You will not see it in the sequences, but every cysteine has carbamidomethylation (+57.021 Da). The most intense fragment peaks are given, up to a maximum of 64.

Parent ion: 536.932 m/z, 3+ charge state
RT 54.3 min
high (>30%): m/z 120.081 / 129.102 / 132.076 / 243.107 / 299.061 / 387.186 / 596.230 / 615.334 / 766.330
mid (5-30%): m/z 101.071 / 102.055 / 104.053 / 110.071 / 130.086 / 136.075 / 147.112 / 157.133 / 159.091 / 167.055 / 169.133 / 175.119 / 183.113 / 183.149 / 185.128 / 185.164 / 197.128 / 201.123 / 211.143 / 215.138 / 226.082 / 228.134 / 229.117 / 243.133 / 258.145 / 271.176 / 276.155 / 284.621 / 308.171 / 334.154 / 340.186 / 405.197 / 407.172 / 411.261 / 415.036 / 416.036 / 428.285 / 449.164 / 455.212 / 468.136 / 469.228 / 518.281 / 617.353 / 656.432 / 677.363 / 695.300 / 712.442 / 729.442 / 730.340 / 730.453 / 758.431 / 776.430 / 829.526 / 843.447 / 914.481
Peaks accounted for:
615.334  y5+
120.081  Imm-F
129.102  y1-H2O+
596.230  b4+
766.330  b6+
387.186  y3-H2O+
147.112  y1+
308.171  y5++
695.300  b5+
405.197  y3+
914.481  y8+
340.186  int. PIE
449.164  b3+
130.086  y1-NH3+
843.447  y7+
468.136  int. CCF
276.155  y2+
518.281  y4+
469.228  int. PIEE
258.145  y2-H2O+
407.172  int. CFV
455.212  int. DPIE
102.055  Imm-E
Suggested sequence: KCCFVALDPIEEK
Chance of being right: 0.99
Runners-up: n/a
Formula: C70H113N17O22S2
Theoretical neutral mass: 1607.7688 Da
Bond coverage: 9 of 12
Source protein: Actin-like protein 7A (ACTL7A, Q9Y615)
Organism: Homo sapiens
Neutral mass: 1607.774 Da

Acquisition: This sample is of Homo sapiens origin. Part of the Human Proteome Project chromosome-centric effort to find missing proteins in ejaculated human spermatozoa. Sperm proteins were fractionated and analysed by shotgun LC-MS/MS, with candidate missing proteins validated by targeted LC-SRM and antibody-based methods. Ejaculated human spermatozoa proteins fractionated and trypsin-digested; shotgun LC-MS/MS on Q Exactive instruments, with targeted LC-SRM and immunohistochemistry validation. Enzymatic digestion was performed using trypsin. Spectra were acquired by HCD fragmentation.